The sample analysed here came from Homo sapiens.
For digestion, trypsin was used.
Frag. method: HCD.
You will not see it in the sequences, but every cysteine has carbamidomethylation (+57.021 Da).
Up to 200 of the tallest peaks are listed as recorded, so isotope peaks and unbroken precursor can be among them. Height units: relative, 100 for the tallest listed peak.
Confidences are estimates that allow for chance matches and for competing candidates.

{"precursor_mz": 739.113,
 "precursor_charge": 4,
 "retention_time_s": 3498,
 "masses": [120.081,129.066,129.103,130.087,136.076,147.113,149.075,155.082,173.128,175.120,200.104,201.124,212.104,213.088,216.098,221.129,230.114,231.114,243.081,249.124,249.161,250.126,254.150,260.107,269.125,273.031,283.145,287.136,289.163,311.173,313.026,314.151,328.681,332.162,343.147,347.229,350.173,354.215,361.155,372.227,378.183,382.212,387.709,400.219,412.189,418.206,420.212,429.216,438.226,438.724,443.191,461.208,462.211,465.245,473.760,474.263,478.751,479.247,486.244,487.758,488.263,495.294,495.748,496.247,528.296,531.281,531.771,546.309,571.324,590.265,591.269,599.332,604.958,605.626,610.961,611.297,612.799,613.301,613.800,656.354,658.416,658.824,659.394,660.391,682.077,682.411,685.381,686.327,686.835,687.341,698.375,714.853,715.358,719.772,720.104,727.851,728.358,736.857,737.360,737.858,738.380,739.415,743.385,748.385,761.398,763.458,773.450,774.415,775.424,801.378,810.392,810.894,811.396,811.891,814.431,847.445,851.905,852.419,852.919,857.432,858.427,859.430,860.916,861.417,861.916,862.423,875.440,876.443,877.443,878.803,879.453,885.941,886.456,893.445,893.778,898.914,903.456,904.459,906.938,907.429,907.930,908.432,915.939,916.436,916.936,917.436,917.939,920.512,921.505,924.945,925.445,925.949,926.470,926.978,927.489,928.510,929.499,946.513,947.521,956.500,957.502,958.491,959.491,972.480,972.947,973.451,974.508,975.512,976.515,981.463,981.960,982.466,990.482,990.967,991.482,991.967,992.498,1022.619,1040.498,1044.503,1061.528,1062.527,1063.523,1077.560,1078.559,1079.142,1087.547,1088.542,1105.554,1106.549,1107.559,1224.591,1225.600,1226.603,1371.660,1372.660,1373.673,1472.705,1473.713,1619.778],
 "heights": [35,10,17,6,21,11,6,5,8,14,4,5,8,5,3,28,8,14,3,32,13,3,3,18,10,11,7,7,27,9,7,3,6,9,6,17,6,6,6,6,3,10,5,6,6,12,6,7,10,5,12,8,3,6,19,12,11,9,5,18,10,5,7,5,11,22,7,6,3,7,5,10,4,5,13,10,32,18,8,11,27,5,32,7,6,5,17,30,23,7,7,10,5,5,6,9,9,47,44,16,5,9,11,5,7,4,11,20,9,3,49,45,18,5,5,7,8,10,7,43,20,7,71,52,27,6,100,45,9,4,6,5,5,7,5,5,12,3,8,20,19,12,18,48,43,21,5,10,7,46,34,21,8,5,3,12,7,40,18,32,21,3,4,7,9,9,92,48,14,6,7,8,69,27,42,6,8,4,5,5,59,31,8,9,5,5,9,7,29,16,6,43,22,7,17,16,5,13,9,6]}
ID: EFLRAGSNVMQTFTFYASEDKLENR
Confidence in the match: confident, 99%
Calculated monoisotopic mass: 2952.4076 Da | Bond coverage: 17 of 24 | From protein: Betaine--homocysteine S-methyltransferase 1 (BHMT, Q93088) | Position in protein: 62-86 | Organism: Homo sapiens | Measured neutral mass: 2952.423 Da | Order not shown by the fragments: E1-R4, A5-S7, D20-L22
Assignments:
| m/z | ion |
|---|---|
| 120.081 | Imm-F |
| 129.066 | internal-AG |
| 136.076 | Imm-Y |
| 175.120 | y1 |
| 212.104 | internal-QT-18 |
| 216.098 | internal-AGS |
| 230.114 | internal-QT |
| 249.124 | a2 |
| 250.126 | a2 iso1 |
| 260.107 | internal-MQ |
| 289.163 | y2 |
| 328.681 | b6-18^2 |
| 332.162 | internal-TFT-18 |
| 343.147 | internal-MQT-18 |
| 350.173 | internal-TFT |
| 361.155 | internal-MQT |
| 387.709 | y6^2 |
| 412.189 | internal-TFY |
| 418.206 | y3 |
| 429.216 | b8-18^2 |
| 438.226 | b8^2 |
| 438.724 | b8^2 iso1 |
| 478.751 | b9-18^2 |
| 479.247 | b9-17^2 |
| 487.758 | b9^2 |
| 488.263 | b9^2 iso1 |
| 495.748 | y8^2 |
| 496.247 | y8^2 iso1 |
| 528.296 | b4-18 |
| 546.309 | b4 |
| 599.332 | b5-18 |
| 612.799 | y10^2 |
| 613.301 | y10^2 iso1 |
| 613.800 | y10^2 iso2 |
| 656.354 | b6-18 |
| 658.824 | b12-18^2 |
| 686.327 | y11^2 |
| 686.835 | y11^2 iso1 |
| 687.341 | y11^2 iso2 |
| 727.851 | y12-18^2 |
| 728.358 | y12-18^2 iso1 |
| 736.857 | y12^2 |
| 737.360 | y12^2 iso1 |
| 737.858 | y12^2 iso2 |
| 743.385 | b7-18 |
| 761.398 | b7 |
| 774.415 | y6 |
| 775.424 | y6 iso1 |
| 810.392 | y13^2 |
| 810.894 | y13^2 iso1 |
| 811.396 | y13^2 iso2 |
| 811.891 | y13^2 iso3 |
| 847.445 | a8 |
| 851.905 | y14-18^2 |
| 857.432 | b8-18 |
| 860.916 | y14^2 |
| 861.417 | y14^2 iso1 |
| 861.916 | y14^2 iso2 |
| 862.423 | y14^2 iso3 |
| 875.440 | b8 |
| 876.443 | b8 iso1 |
| 877.443 | b8 iso2 |
| 903.456 | y7 |
| 904.459 | y7 iso1 |
| 915.939 | y15-18^2 |
| 916.436 | y15-17^2 |
| 916.936 | y15-17^2 iso1 |
| 917.436 | y15-17^2 iso2 |
| 917.939 | y15-17^2 iso3 |
| 924.945 | y15^2 |
| 925.445 | y15^2 iso1 |
| 925.949 | y15^2 iso2 |
| 946.513 | a9 |
| 947.521 | a9 iso1 |
| 956.500 | b9-18 |
| 957.502 | b9-18 iso1 |
| 972.480 | y8-18 |
| 974.508 | b9 |
| 975.512 | b9 iso1 |
| 976.515 | b9 iso2 |
| 981.463 | y16-18^2 |
| 981.960 | y16-18^2 iso1 |
| 982.466 | y16-18^2 iso2 |
| 990.482 | y8 |
| 991.482 | y8 iso1 |
| 1044.503 | y9-17 |
| 1061.528 | y9 |
| 1062.527 | y9 iso1 |
| 1063.523 | y9 iso2 |
| 1077.560 | a10 |
| 1078.559 | a10 iso1 |
| 1087.547 | b10-18 |
| 1088.542 | b10-18 iso1 |
| 1105.554 | b10 |
| 1106.549 | b10 iso1 |
| 1107.559 | b10 iso2 |
| 1224.591 | y10 |
| 1225.600 | y10 iso1 |
| 1226.603 | y10 iso2 |
| 1371.660 | y11 |
| 1372.660 | y11 iso1 |
| 1373.673 | y11 iso2 |
| 1472.705 | y12 |
| 1473.713 | y12 iso1 |
| 1619.778 | y13 |